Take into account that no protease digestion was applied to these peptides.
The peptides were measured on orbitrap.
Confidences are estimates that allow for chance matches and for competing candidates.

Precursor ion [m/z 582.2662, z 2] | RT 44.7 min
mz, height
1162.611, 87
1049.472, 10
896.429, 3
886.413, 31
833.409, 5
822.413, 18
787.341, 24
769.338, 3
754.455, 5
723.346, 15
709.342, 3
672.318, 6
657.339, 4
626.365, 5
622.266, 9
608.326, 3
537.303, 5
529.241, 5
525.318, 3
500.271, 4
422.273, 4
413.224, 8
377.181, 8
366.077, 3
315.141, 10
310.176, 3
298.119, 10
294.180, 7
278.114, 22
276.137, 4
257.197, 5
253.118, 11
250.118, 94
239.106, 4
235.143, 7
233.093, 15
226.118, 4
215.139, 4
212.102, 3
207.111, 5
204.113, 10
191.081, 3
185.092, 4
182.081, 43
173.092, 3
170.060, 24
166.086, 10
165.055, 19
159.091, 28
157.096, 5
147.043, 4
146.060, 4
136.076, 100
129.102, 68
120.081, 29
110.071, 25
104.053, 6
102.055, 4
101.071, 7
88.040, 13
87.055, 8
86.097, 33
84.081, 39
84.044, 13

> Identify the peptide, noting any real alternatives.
{"NYVDCM[Oxidation]KKF": 0.99}

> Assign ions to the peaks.
| m/z | ion |
|---|---|
| 84.081 | imm. K-17 |
| 87.055 | a1 |
| 88.040 | imm. D |
| 104.053 | imm. M |
| 120.081 | imm. F |
| 136.076 | imm. Y |
| 166.086 | y1 |
| 250.118 | a2 |
| 278.114 | b2 |
| 294.180 | y2 |
| 366.077 | int(DCM[Oxidation]) |
| 377.181 | b3 |
| 422.273 | y3 |
| 672.318 | y5 |
| 723.346 | y6-64 |
| 769.338 | y6-18 |
| 787.341 | y6 |
| 822.413 | y7-64 |
| 886.413 | y7 |
| 1049.472 | y8 |

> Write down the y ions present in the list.
y1, y2, y3, y5, y6, y7 and y8.

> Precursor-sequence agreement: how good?
Calc. m/z 582.2648, error +2.4 ppm.

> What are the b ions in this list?
b2 and b3.

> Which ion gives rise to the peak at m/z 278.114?
You are looking at b2 at m/z 278.114, which corresponds to the first 2 residues (NY), charge 1+.